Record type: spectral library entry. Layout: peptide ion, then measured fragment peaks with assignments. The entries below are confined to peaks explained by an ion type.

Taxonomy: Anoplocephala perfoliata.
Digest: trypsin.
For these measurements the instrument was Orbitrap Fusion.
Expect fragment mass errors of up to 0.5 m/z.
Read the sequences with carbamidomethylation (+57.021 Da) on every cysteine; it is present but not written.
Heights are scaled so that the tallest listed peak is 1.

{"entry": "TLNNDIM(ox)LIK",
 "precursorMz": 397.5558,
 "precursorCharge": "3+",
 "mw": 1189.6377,
 "m_z": [520.37,558.25,521.35,336.22,373.31,317.30,260.37,559.22,279.78,409.81,513.96,466.29,147.12,633.43],
 "rel": [1.00,0.62,0.25,0.19,0.19,0.18,0.17,0.17,0.16,0.16,0.14,0.14,0.12,0.11],
 "ann": ["y(4)","b(5)","y(4) iso1","b(6)^2","y(3)","y(5)^2","y(2)","b(5) iso1","b(5)^2","b(7)^2","b(9)-H2O^2","b(8)^2","y(1)","y(5)"]}
ID confidence: 0.99